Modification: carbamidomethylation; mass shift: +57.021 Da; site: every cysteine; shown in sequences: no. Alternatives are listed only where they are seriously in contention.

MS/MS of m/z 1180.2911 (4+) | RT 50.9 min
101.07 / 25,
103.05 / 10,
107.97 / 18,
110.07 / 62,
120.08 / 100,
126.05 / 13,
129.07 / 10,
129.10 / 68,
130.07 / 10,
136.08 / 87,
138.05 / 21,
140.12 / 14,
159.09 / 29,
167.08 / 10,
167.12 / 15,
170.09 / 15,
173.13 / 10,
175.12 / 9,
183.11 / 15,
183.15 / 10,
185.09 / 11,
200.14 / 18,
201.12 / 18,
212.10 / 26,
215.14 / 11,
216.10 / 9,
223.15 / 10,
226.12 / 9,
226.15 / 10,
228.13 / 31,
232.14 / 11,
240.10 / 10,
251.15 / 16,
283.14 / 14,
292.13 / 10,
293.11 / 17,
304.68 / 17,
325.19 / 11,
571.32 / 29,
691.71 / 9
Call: QQGIIPQLCEDLFSRINDTTNDNMSYSVEVSYMEIYCER - 35% / another sequence or form - 65%
Measured neutral mass: 4717.135 Da
Fragment annotation:
a1 101.07
F immonium 120.08
Y immonium 136.08
y1 175.12
b2-NH3 240.10

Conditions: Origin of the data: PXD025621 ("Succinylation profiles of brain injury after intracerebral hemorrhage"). The specimen is from Mus musculus. Conditions of this sample: strain: C57BL/6; material: brain tissue; treatment: sham (saline injection); time: 3 days after surgery; extract: succinyllysine-enriched peptides. Protein cleavage by trypsin. Instrument: Q Exactive HF; fragmentation: HCD.